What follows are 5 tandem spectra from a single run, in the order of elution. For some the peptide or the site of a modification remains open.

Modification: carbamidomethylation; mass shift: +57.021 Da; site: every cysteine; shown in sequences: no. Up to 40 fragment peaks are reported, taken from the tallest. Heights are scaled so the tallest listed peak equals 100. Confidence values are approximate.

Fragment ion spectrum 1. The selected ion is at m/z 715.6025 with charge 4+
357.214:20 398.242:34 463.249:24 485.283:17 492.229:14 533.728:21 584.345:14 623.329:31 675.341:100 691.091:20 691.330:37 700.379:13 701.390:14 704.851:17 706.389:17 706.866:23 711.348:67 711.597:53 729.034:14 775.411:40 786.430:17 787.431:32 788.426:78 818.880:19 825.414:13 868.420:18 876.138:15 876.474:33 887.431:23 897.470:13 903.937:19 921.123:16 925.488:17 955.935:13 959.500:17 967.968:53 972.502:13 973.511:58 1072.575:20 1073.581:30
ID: VTNANLSAAADNLTLEVAQHLGENTVR with a calcium ion in place of two protons (+37.947 Da); the site is not settled
Estimated confidence: 40%
Peak annotations: 675.34 y6, 788.43 y7, 925.49 y8, 463.25 y8 2+, 897.47 y16 2+, 825.41 y23 3+, 775.41 y14-NH3 2+, 711.35 precursor-NH3 4+, 711.60 precursor-NH3 4+ iso1

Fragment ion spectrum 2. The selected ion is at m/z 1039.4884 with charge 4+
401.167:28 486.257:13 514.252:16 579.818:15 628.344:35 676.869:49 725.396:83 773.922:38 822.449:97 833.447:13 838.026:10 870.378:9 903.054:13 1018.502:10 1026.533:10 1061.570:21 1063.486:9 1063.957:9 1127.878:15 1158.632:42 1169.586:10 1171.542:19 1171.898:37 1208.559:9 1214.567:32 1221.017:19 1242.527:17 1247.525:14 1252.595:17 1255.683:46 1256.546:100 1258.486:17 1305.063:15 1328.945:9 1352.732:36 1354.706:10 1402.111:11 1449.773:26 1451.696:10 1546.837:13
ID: GLDDIEMDDVDMDRVVGLDGEEAPPPPPPPAQGITAFTR with a sodium ion in place of a proton (+21.982 Da) (unlocalised)
Estimated confidence: 40%
Peak annotations: 1061.57 y10, 1158.63 y11, 579.82 y11 2+, 1255.68 y12, 628.34 y12 2+, 1352.73 y13, 676.87 y13 2+, 1449.77 y14, 725.40 y14 2+, 1546.84 y15, 773.92 y15 2+, 822.45 y16 2+, 1127.88 y32 3+, 1171.54 y33 3+, 1214.57 y34 3+, 1328.95 y37 3+, 401.17 b4, 514.25 b5, 1221.02 b22 2+, 1305.06 b24 2+, 1402.11 b26 2+, 1247.53 b23-H2O 2+, 486.26 a5

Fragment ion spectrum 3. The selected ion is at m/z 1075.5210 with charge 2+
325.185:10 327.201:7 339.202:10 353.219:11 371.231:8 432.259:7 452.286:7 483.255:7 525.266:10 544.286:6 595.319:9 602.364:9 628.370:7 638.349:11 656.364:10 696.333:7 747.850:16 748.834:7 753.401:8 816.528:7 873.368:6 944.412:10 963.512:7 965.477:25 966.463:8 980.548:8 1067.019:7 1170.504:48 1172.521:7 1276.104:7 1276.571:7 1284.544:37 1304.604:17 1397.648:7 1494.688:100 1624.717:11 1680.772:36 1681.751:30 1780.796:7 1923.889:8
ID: LLGSVGEPINPEAW[+31.9898]MWYR
Estimated confidence: 35%
Other candidates: LLGSVGEPINPEAWMW[+31.9898]YR (confidence 35%); LLGSVGEPINPEAWM[+31.9898]WYR (confidence 10%)
Peak annotations for the first candidate: 873.37 y5, 944.41 y6, 1170.50 y8, 1284.54 y9, 1397.65 y10, 1494.69 y11, 747.85 y11 2+, 1680.77 y13, 1923.89 y16, 371.23 b4, 656.36 b7, 753.40 b8, 980.55 b10, 353.22 b4-H2O, 452.29 b5-H2O, 638.35 b7-H2O, 963.51 b10-NH3, 628.37 a7, 1067.02 precursor-NH3 2+, 325.19 int(PIN)

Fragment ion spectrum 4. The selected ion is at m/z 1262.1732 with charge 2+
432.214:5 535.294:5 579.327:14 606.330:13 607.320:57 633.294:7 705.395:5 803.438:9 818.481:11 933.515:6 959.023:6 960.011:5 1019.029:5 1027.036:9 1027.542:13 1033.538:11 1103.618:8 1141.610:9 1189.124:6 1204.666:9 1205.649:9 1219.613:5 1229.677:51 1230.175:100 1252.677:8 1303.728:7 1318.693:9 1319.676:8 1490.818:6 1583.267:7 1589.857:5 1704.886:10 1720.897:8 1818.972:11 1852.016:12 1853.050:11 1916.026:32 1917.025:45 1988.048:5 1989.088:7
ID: LQVEHPVTEWVTGLDLVAM[+15.9949]QIK via the M+1 peak
Estimated confidence: 99%
Molecular formula: C114H184N28O34S
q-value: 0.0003
Order not shown by the fragments: L1-E4, T8-E9, G13-L14, M19-K22
Peak annotations: 535.29 y4, 606.33 y5, 705.40 y6, 818.48 y7, 933.52 y8, 1103.62 y10, 1204.67 y11, 1303.73 y12, 1818.97 y16, 1916.03 y17, 1027.04 y18 2+, 607.32 b5, 803.44 b7, 1033.54 b9, 1219.61 b10, 1318.69 b11, 1589.86 b14, 1704.89 b15, 1917.03 b17, 959.02 b17 2+, 1988.05 b18, 1989.09 y18-CH4SO, 579.33 a5, 1229.68 precursor-CH4SO 2+, 1252.68 precursor-H2O 2+, 1027.54 y18 2+ iso1, 1230.18 precursor-CH4SO 2+ iso1

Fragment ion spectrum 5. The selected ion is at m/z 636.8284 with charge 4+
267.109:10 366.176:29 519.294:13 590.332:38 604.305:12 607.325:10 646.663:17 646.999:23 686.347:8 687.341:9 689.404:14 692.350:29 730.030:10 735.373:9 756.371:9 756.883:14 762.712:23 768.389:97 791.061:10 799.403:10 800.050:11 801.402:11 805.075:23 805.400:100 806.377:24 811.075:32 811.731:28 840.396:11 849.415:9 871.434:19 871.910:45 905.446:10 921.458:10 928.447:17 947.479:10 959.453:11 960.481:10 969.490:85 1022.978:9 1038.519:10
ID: LQVEHPVTEWVTGLDLVAMQIK with a potassium ion in place of a proton (+37.956 Da); the site is not settled
Estimated confidence: 40%
Peak annotations: 519.29 y4, 590.33 y5, 689.40 y6, 871.43 y15 2+, 969.49 y17 2+, 692.35 y18 3+, 735.37 y19 3+, 768.39 y20 3+, 811.08 y21 3+, 607.33 b5, 871.91 b15 2+, 928.45 b16 2+, 960.48 y17-H2O 2+, 687.34 b6-NH3, 805.40 b14-H2O 2+, 267.11 int(EH), 366.18 int(VEH)

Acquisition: The sample was obtained from Myxococcus xanthus DK 1622. Recorded for this sample: strain: DK1622 background; material: cells. Proteolysis: trypsin. Setup: Orbitrap Exploris 480, HCD.